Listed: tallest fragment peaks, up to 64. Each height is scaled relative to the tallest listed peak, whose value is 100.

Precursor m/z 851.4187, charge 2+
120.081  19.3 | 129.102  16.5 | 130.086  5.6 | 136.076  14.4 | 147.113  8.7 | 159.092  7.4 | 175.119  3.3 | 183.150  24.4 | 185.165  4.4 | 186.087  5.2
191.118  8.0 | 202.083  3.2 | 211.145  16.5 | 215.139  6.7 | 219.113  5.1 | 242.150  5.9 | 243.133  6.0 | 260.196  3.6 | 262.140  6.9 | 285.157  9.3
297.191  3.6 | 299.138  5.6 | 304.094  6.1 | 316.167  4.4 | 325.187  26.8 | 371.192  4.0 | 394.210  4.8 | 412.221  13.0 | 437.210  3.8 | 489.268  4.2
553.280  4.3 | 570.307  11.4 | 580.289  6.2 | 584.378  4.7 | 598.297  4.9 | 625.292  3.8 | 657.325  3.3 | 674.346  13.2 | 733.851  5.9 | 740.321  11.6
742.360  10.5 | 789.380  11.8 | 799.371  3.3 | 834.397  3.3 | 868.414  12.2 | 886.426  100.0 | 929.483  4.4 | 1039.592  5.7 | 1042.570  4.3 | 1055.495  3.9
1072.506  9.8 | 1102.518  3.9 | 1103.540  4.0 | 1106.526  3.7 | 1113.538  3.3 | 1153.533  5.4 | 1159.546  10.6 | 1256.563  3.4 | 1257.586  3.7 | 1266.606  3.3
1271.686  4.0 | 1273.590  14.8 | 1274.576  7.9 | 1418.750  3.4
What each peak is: 147.113 y1 | 262.140 y2 | 489.268 y4 | 674.346 y6 | 789.380 y7 | 886.426 y8 | 1072.506 y9 | 1159.546 y10 | 1273.590 y11 | 742.360 y13(2+) | 219.113 b2 | 316.167 b3 | 129.102 y1-H2O | 130.086 y1-NH3 | 657.325 y6-NH3 | 868.414 y8-H2O | 1256.563 y11-NH3 | 733.851 y13-NH3(2+) | 799.371 b7-NH3 | 191.118 a2 | 183.150 internal PL-CO | 186.087 internal NA | 202.083 internal NS | 211.145 internal PL | 325.187 internal PLN | 412.221 internal PLNS | 598.297 internal PLNSW | 625.292 internal PDNANL | 120.081 imm F | 159.092 imm W
Best match: FAPLNSWPDNANLDK [99%]
Calculated mass: 1700.8158 Da
Precursor mass error: +4.1 ppm
Intensity explained: 68%
Precursor neutral mass: 1700.823 Da
Stretches of unproven order: F1-A2, N10-A11, N12-L13

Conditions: The sample derives from Maribacter sp. MAR_2009_72. The sample: strain: MAR_2009_72 (DSM 29384); material: cells; medium: HaHa_100V with 0.3 g/L casamino acids; treatment: galactose; dose: 2 g/L; time: harvest at OD600 0.25. Digested with trypsin. The peptide ions were fragmented by HCD; the mass spectrometer was Q Exactive HF.